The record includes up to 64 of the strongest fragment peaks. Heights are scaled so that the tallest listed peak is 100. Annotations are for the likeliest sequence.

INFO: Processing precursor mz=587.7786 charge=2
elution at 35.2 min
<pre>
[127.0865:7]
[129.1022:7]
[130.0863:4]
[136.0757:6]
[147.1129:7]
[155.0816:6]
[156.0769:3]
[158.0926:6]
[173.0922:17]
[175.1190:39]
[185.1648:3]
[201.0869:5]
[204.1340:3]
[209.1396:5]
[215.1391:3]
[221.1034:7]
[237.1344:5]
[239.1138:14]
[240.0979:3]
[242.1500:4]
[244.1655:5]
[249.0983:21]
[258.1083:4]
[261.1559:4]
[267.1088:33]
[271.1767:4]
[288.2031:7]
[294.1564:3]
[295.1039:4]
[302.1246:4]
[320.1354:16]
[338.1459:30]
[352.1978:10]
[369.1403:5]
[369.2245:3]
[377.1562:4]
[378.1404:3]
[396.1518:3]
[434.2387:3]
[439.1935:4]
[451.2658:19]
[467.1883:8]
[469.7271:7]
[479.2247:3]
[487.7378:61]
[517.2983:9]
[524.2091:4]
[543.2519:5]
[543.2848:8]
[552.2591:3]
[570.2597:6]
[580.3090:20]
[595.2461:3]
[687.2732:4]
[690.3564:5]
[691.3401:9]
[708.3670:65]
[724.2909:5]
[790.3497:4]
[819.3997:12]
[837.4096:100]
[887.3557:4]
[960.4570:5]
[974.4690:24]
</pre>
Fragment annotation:
175.1190: y1 +R
288.2031: y2 +I
451.2658: y3 +Y
580.3090: y4 +E
708.3670: y5 +Q
837.4096: y6 +E
974.4690: y7 +H
487.7378: y7²⁺
552.2591: y8²⁺ +E
201.0869: b2 +AE
338.1459: b3 +H
467.1883: b4 +E
595.2461: b5 +Q
724.2909: b6 +E
887.3557: b7 +Y
158.0926: y1-NH3
271.1767: y2-NH3
434.2387: y3-NH3
690.3564: y5-H2O
691.3401: y5-NH3
819.3997: y6-H2O
479.2247: y7-NH3²⁺
543.2519: y8-H2O²⁺
320.1354: b3-H2O
173.0922: a2
439.1935: a4
239.1138: internal EH-CO
240.0979: internal EQ-H2O
249.0983: internal EH-H2O
258.1083: internal EQ
267.1088: internal EH
378.1404: internal EHE-H2O
396.1518: internal EHE
524.2091: internal EHEQ
136.0757: immonium Y
Proposed sequence: AEHEQEYIR
Conf.: 99%
Elemental formula: C50H75N15O18
Calculated mass: 1173.5415 Da
Cleavages seen: 8 of 8
Protein match: TRAF2 and NCK-interacting protein kinase (TNIK, Q9UKE5)
Location: 440-448
Observed mass: 1173.543 Da
Residues whose order the peaks leave open: none

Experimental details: The biological material was derived from Homo sapiens. Experimental condition: clinical group: histologically normal; time: fetal; material: brain; extract: basic reversed-phase peptide fractionation; method: basic reversed-phase fractionation, LTQ Orbitrap Elite; fraction: 17. Digest: trypsin. How were the ions fragmented? By HCD.